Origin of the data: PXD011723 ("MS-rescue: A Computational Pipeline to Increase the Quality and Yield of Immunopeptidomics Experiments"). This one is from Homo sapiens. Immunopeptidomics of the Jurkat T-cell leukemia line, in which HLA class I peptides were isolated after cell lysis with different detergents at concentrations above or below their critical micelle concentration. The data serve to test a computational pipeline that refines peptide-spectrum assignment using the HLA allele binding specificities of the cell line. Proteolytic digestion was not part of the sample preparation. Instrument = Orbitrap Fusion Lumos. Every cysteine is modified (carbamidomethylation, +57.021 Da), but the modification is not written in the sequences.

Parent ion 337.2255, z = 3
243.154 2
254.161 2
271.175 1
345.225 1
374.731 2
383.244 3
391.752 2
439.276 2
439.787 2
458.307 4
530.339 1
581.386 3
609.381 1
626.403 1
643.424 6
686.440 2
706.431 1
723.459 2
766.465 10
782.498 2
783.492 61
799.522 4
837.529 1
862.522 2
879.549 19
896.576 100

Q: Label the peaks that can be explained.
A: 896.58 -> y8, 879.55 -> y8-NH3, 643.42 -> y6, 458.31 -> y4, 799.52 -> y7, 581.39 -> a6, 439.28 -> int. PRGK, 782.50 -> y7-NH3, 254.16 -> int. PR, 439.79 -> b8(2+), 391.75 -> y7-NH3(2+), 609.38 -> b6, 626.40 -> y6-NH3, 271.18 -> y2-NH3

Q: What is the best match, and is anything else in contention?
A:
1. LPRGKGIRL (prob. 0.99)

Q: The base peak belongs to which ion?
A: m/z 896.576 represents y8, namely the last 8 residues (PRGKGIRL), charge 1+.

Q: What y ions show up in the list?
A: y4, y6, y7 and y8.

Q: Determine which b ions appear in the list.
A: b6 and b8.

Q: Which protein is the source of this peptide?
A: Small ribosomal subunit protein eS4, X isoform (RPS4X, P62701), residues 238 to 246 (shared; other genes: 2).